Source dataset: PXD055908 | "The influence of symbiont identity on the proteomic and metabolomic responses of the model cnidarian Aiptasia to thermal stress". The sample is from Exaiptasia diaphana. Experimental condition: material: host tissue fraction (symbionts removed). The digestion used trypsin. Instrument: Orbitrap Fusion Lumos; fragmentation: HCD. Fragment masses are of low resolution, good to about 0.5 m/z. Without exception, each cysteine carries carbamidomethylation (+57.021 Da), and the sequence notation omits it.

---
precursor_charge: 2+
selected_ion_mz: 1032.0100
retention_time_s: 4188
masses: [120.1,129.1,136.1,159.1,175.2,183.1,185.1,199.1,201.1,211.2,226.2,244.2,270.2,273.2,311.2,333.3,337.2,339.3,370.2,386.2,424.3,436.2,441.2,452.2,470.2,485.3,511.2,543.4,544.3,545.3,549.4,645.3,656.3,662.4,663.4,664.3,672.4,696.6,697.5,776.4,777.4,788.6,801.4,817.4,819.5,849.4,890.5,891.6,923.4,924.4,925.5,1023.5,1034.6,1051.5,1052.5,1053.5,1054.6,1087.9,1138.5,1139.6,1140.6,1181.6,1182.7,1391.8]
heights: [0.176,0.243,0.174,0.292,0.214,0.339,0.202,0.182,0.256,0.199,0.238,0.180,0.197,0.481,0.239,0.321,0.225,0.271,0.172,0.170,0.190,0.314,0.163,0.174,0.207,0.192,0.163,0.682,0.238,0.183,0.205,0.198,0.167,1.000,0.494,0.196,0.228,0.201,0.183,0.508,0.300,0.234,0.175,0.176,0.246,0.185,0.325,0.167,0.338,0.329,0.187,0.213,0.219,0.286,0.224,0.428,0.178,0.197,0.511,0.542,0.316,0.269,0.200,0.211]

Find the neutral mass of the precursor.
2062.005 Da; that is (m/z − 1.00728) times 2.

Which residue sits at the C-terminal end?
K (lysine).

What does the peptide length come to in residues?
Peptide length = 18 residues.

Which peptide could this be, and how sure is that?
EAATDPSPIQYAFEPIWK, near certain, 99%

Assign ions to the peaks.
imm F 120.1; y1-18 129.1; imm Y 136.1; imm W 159.1; b2-18 183.1; b2 201.1; a3 244.2; y2 333.3; b5-18 470.2; y4 543.4; y4 M+1 544.3; y5 or b7 672.4; y11^2 696.6; y13^2 788.6; y6-18 801.4; y6 819.5; y7 890.5; y7 M+1 891.6; y8 1053.5; y8 M+1 1054.6; y9 1181.6; y9 M+1 1182.7; y11 1391.8

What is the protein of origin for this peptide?
MACPF domain-containing protein (A0A913X0H0), residues 307 to 324.

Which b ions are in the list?
b2.

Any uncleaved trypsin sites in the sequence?
Zero.

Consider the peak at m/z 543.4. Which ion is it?
m/z 543.4 is y4: the last 4 residues (PIWK), charge 1+.